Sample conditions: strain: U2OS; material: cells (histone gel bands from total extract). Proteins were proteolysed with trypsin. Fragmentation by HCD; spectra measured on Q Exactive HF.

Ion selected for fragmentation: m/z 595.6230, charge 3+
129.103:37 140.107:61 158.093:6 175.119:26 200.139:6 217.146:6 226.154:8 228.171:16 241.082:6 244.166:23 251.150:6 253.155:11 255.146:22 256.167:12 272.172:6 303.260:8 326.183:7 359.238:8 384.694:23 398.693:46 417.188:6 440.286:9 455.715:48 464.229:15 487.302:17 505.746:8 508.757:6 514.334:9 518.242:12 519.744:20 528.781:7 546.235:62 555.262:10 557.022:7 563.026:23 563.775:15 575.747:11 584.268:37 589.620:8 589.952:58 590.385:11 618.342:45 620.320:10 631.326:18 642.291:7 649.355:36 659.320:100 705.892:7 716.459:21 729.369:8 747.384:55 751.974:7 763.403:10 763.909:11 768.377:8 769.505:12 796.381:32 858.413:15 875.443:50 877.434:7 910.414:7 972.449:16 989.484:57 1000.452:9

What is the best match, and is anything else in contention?
RMEELHNQEMQK[Propionyl]R - 90%

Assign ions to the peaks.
[(659.320, "b5"), (546.235, "b4"), (589.952, "precursor-NH3+++"), (989.484, "y7"), (747.384, "y5"), (875.443, "y6"), (455.715, "b7++"), (398.693, "b6++"), (618.342, "y4"), (584.268, "b9++"), (796.381, "b6"), (175.119, "y1"), (519.744, "b8++"), (631.326, "a5"), (487.302, "y3"), (972.449, "y7-NH3"), (563.775, "y8++"), (858.413, "y6-NH3"), (518.242, "a4"), (575.747, "b9-NH3++"), (620.320, "y9++"), (555.262, "y8-NH3++"), (589.620, "precursor-H2O+++"), (359.238, "y2"), (729.369, "y5-H2O"), (910.414, "b7"), (642.291, "b5-NH3"), (158.093, "y1-NH3"), (251.150, "internal LH"), (417.188, "b3")]

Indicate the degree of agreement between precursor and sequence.
Computed m/z 595.6225, giving +0.8 ppm error.